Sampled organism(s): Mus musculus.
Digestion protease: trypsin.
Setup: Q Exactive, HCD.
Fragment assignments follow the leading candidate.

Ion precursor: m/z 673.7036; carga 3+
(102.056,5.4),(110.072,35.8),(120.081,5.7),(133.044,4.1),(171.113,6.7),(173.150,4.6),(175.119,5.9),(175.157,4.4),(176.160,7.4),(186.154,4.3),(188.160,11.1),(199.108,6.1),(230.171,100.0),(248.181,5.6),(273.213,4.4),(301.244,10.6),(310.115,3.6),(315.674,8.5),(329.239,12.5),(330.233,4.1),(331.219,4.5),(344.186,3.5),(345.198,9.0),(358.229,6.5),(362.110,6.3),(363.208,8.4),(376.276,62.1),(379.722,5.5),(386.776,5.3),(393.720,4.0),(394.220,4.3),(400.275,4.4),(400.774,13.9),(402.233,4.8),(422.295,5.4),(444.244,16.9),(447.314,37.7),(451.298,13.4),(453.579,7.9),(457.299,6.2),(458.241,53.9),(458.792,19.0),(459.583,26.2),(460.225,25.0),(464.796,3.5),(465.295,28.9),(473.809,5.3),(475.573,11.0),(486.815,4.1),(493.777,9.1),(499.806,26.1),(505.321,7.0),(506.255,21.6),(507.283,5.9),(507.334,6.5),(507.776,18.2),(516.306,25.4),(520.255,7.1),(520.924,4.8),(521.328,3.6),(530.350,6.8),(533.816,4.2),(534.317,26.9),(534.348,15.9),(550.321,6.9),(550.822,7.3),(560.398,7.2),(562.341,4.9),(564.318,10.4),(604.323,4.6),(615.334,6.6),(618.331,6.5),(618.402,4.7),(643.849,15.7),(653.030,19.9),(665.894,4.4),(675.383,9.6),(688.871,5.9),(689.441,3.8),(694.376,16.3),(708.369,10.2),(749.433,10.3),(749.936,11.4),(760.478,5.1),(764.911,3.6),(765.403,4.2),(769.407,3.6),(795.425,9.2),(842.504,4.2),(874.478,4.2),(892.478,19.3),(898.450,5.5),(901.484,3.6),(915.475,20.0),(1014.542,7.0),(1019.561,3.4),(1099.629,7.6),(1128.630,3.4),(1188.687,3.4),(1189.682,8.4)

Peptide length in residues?
Residues: 14.

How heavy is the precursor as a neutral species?
2018.089 Da, calculated as (m/z − 1.00728) × 3.

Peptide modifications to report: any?
Yes, as follows: a TMT 6/10/11-plex tag on the N-terminus, carbamidomethylation on C11 and a TMT 6/10/11-plex tag on K14.

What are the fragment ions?
102.056: imm(E); 133.044: imm(C(cam)); 230.171: tag ion; 315.674: b3^2; 331.219: a1; 344.186: b4^2; 376.276: y1; 393.720: b5^2; 447.314: y2; 458.241: b6^2; 507.776: b7^2; 534.348: y3; 564.318: b8^2; 694.376: y4; 769.407: b5-17; 795.425: y5; 892.478: y6; 898.450: b6-17; 915.475: b6; 1014.542: b7

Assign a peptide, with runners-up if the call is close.
(tmt)-ERDGVEVLPTC(cam)SAK(tmt)
Certainty: secure

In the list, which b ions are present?
b3, b4, b5, b6, b7 and b8.

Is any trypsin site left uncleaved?
1 skipped, after R2.